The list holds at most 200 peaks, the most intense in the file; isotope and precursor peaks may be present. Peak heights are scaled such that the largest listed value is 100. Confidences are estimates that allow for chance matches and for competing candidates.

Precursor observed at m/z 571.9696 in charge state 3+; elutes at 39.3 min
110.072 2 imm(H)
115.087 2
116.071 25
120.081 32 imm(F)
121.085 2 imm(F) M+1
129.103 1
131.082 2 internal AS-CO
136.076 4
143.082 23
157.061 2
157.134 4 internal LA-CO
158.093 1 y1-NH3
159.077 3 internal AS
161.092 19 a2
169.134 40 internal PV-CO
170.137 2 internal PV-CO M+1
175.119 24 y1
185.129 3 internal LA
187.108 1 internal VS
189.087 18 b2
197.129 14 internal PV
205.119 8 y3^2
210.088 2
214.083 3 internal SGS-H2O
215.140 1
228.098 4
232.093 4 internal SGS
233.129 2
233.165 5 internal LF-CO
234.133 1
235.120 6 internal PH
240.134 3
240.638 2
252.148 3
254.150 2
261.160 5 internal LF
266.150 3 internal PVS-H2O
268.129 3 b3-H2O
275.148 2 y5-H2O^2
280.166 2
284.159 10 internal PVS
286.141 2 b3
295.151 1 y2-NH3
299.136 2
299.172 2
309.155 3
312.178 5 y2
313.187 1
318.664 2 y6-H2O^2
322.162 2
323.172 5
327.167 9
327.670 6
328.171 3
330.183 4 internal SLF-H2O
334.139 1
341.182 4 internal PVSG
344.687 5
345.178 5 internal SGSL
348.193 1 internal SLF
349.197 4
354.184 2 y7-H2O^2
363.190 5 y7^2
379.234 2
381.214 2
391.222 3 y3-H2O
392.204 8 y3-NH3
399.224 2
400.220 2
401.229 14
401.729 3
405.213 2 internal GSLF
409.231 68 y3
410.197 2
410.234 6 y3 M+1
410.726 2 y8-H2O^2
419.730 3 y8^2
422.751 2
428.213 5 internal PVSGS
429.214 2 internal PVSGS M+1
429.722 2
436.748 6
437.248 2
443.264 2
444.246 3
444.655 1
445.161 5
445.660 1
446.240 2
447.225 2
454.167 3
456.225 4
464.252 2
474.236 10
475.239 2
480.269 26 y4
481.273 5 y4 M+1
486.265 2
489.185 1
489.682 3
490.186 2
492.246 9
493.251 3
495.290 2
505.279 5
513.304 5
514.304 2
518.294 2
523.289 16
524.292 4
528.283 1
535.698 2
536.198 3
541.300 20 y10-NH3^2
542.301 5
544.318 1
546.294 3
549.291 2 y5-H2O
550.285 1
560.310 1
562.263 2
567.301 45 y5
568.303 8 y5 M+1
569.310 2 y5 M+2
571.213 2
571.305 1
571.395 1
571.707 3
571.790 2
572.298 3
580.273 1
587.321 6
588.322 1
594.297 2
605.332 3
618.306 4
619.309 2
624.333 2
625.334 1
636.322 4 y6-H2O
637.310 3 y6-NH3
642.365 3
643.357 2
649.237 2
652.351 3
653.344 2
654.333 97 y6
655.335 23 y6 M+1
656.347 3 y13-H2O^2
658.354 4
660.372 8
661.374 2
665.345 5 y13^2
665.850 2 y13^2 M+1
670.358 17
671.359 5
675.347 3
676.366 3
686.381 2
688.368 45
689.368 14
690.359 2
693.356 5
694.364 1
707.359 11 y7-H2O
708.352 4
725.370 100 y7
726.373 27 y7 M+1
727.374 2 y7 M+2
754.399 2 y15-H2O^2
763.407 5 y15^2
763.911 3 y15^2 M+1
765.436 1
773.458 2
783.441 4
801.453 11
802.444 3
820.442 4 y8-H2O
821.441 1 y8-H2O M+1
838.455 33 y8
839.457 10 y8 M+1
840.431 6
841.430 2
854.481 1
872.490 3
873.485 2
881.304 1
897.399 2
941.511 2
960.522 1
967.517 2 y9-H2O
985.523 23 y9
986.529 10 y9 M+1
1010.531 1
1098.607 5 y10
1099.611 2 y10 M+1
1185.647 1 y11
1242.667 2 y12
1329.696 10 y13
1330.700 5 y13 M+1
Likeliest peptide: STPVSGSLFLASSAPHR
Certainty: 99%
Theoretical neutral mass: 1712.8846 Da
Bond coverage: 15 of 16
From protein: Fc receptor-like protein 5 (FCRL5, Q96RD9)
Protein positions: 961-977
Measured neutral mass: 1712.887 Da

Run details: Species: Homo sapiens. Fragmented by HCD.